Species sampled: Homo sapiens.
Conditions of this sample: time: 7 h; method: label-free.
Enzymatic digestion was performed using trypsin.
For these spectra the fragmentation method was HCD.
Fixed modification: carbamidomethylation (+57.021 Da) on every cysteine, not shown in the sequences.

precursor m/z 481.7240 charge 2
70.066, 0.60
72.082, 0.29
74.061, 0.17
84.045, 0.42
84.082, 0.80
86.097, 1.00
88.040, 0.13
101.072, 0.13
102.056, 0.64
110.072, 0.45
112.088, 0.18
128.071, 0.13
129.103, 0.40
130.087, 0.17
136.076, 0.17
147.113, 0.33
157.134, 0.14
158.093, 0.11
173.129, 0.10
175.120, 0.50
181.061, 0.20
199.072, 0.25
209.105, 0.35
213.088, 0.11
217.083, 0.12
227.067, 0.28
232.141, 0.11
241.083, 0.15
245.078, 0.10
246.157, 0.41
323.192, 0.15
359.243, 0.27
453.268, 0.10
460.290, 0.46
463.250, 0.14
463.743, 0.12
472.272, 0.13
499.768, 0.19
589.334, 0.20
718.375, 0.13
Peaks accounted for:
86.097,imm. L/I
102.056,a1
175.120,y1
460.290,y4
84.045,imm. E-H2O
246.157,y2
227.067,b2-H2O
359.243,y3
589.334,y5
112.088,imm. R-NH3
74.061,imm. T
88.040,imm. D
718.375,y6
217.083,a2
158.093,y1-NH3
245.078,b2
Assignment: EDEETLAR
Match confidence: high, 99%
Modifications: none; Formula: C38H63N11O18; Monoisotopic mass: 961.4353 Da; Precursor error: -1.9 ppm; Explained intensity: 47%; Backbone bonds with an ion: 6 of 7; Species: Homo sapiens; Neutral mass: 961.433 Da; Order not shown by the fragments: E1-D2